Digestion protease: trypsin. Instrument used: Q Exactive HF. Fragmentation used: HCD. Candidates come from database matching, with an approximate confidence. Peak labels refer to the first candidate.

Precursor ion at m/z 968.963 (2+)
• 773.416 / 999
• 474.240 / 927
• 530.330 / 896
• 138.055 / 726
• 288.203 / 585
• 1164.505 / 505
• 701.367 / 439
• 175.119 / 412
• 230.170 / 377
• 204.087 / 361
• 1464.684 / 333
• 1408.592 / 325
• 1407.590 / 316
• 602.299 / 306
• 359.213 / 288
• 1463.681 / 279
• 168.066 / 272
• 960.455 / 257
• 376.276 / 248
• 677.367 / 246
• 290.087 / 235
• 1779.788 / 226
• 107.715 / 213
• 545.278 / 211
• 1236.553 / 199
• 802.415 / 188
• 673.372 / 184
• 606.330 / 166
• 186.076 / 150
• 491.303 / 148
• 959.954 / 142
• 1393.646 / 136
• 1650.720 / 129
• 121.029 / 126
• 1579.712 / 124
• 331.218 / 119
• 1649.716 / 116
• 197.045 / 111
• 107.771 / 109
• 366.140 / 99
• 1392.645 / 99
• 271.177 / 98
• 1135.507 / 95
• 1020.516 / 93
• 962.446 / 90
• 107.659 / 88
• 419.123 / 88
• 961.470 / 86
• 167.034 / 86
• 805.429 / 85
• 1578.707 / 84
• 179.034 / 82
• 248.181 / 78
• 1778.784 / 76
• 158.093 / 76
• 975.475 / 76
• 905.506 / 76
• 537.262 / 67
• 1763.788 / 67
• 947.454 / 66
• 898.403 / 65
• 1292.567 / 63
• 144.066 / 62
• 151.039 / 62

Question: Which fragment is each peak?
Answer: 175.12 (y(1)); 288.20 (y(2)); 530.33 (y(4)); 773.42 (y(7)); 975.48 (y(9)); 1135.51 (y(10)); 1236.55 (y(11)); 1392.65 (y(13)); 1463.68 (y(14)); 1578.71 (y(15)); 359.21 (b(1)); 474.24 (b(2)); 545.28 (b(3)); 602.30 (b(4)); 701.37 (b(5)); 802.42 (b(6)); 962.45 (b(7)); 1164.51 (b(9)); 1292.57 (b(11)); 1407.59 (b(12)); 1649.72 (b(14)); 158.09 (y(1)-NH3); 271.18 (y(2)-NH3); 331.22 (a(1)); 673.37 (a(5)); 959.95 (precursor-H2O(2+)); 960.46 (precursor-NH3(2+)); 230.17 (cleaved tag); 1393.65 (y(13) isotope); 1408.59 (b(12) isotope); 1464.68 (y(14) isotope); 1579.71 (y(15) isotope); 1650.72 (b(14) isotope)

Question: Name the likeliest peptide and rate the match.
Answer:
- [+229.1629]-EDAGVTC[+57.0215]SDGADLELR - very strong, 99%

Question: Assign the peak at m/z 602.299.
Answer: m/z: 602.299 | Ion: b(4) | Description: the first 4 residues (EDAG), charge 1+